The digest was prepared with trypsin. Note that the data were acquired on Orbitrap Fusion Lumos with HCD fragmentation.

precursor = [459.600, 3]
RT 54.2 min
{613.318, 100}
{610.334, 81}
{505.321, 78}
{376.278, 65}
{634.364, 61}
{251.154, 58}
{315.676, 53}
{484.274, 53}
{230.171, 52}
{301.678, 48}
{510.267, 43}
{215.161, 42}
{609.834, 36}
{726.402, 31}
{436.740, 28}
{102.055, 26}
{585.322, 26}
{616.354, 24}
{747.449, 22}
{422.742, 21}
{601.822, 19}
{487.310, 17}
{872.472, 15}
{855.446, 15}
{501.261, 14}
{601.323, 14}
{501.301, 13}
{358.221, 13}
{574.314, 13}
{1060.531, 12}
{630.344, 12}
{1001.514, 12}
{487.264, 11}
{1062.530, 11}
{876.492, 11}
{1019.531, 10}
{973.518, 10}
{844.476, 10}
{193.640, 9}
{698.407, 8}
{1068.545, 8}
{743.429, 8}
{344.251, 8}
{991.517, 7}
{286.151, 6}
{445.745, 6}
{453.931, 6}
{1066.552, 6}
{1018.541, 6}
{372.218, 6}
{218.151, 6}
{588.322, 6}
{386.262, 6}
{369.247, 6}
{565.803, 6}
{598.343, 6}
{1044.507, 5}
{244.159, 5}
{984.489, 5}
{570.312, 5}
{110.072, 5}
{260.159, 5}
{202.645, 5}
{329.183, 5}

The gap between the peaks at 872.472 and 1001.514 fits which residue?
The gap amounts to 129.042; the matching residue is glutamate (E) at residue mass 129.043.

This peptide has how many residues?
Its length is 7 residues.

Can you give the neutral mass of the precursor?
It comes to 1375.778 Da, via (m/z − 1.00728) × 3.

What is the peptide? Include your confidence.
[TMT6plex]-RDELEEK[TMT6plex] (confidence 99%)

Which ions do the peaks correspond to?
E immonium = 102.055; b1++ = 193.640; whole tag = 230.171; y2-H2O++ = 244.159; b2++ = 251.154; b3++ = 315.676; b4++ = 372.218; y1 = 376.278; b5++ = 436.740; b2-NH3 = 484.274; y2-H2O = 487.310; b6++ = 501.261; b2 = 501.301; y2 = 505.321; b3-NH3 = 613.318; y3-H2O = 616.354; b3 = 630.344; y3 = 634.364; b4-NH3 = 726.402; b4 = 743.429; y4 = 747.449; a5 = 844.476; b5-NH3 = 855.446; b5 = 872.472; y5 = 876.492; a6 = 973.518; b6-NH3 = 984.489; y6 = 991.517; b6 = 1001.514

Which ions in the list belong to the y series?
y1, y2, y3, y4, y5 and y6.

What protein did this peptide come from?
Peptide chain release factor 1 (prfA, B8FZ76), residues 88 to 94.

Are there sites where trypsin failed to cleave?
Total missed: 1 (after R1).